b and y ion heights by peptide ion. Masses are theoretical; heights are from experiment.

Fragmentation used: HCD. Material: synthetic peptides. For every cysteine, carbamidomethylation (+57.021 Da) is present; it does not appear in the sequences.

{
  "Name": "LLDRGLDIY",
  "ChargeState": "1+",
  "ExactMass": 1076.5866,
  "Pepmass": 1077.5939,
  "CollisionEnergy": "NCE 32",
  "ms2": [[783.436, 1.00, "b7"], [736.399, 0.26, "y6"], [498.303, 0.11, "b4"], [896.520, 0.09, "b8"], [227.175, 0.03, "b2"], [342.202, 0.03, "b3"], [555.325, 0.02, "b5"], [668.409, 0.02, "b6"], [851.426, 0.02, "y7"]]
}

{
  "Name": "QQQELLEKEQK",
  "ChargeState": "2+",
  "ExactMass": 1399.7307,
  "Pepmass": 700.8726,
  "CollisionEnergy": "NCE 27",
  "ms2": [[774.436, 1.00, "y6"], [1144.621, 0.80, "y9"], [661.352, 0.76, "y5"], [887.520, 0.72, "y7"], [532.309, 0.70, "y4"], [257.124, 0.64, "b2"], [1016.562, 0.58, "y8"], [275.171, 0.49, "y2"], [147.113, 0.34, "y1"], [1126.574, 0.30, "b9"], [404.214, 0.29, "y3"], [627.820, 0.28, "b10 2+"], [636.843, 0.23, "y10 2+"], [572.814, 0.21, "y9 2+"], [385.183, 0.15, "b3"], [627.310, 0.13, "b5"], [1254.632, 0.12, "b10"], [740.394, 0.11, "b6"], [514.226, 0.10, "b4"], [869.436, 0.10, "b7"]]
}

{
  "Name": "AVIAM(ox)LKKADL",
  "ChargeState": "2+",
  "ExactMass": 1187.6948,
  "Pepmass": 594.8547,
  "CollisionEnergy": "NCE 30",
  "ms2": [[509.802, 1.00, "y9 2+"], [529.307, 0.70, "b10 2+"], [905.512, 0.60, "y8"], [171.113, 0.55, "b2"], [453.260, 0.50, "y8 2+"], [284.197, 0.40, "b3"], [1018.597, 0.25, "y9"], [446.261, 0.22, "y4"], [574.356, 0.22, "y5"], [834.475, 0.22, "y7"], [247.129, 0.18, "y2"], [687.440, 0.18, "y6"], [355.234, 0.12, "b4"], [471.794, 0.12, "b9 2+"], [502.269, 0.12, "b5"], [132.102, 0.10, "y1"], [417.741, 0.10, "y7 2+"], [559.336, 0.10, "y10 2+"], [615.353, 0.08, "b6"], [871.543, 0.05, "b8"], [942.581, 0.05, "b9"]]
}